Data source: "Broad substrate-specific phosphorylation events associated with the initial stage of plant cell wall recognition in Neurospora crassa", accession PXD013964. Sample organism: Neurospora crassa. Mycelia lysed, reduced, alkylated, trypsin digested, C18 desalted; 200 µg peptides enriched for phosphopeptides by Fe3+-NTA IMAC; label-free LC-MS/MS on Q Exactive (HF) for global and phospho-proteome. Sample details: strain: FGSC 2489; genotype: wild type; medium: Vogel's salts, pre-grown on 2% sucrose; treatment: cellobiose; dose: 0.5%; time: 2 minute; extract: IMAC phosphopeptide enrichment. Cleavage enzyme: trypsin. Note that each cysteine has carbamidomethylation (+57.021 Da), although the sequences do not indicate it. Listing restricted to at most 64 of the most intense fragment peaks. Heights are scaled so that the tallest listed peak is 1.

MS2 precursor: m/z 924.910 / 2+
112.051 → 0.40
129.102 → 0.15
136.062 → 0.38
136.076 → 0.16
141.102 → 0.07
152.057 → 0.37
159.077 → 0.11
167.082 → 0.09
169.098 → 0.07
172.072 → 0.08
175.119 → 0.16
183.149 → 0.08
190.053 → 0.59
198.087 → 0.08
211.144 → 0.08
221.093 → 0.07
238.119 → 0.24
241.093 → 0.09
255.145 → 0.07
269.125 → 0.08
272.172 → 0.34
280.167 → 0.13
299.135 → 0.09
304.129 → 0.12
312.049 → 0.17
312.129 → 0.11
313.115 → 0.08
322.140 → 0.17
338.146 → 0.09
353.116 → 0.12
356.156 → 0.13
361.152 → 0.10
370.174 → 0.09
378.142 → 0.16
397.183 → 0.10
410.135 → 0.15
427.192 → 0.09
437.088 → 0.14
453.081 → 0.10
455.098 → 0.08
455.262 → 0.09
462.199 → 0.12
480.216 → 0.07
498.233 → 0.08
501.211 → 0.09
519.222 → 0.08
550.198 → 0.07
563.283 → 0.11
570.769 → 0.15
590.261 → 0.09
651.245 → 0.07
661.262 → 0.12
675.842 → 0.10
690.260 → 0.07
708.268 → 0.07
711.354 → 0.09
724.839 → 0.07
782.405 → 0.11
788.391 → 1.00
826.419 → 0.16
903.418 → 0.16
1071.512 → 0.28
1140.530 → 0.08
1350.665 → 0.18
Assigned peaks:
ion	m/z
y1	175.119
y2	272.172
y8	788.391
y9	903.418
y11	1071.512
b2	172.072
b6	498.233
y2-NH3	255.145
y12-H3PO4	1140.530
y12-H3PO4^2+	570.769
y14-H3PO4	1350.665
y14-H3PO4^2+	675.842
y15-H3PO4^2+	711.354
b3-H2O	241.093
b4-H2O	312.129
b4-NH3	313.115
b6-H2O	480.216
PLS[Phospho] internal	378.142
PLS[Phospho]PAD internal	661.262
Suggested sequence: GNSAAPLS[Phospho]PADPSSSSAPR
How sure: confident
PTMs: phosphorylation on S8
Calculated mass: 1847.8051 Da
Matched intensity: 36%
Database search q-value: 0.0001
Protein match: DH domain-containing protein (NCU10282, A7UW66)
Location: 2027-2045
Neutral mass: 1847.805 Da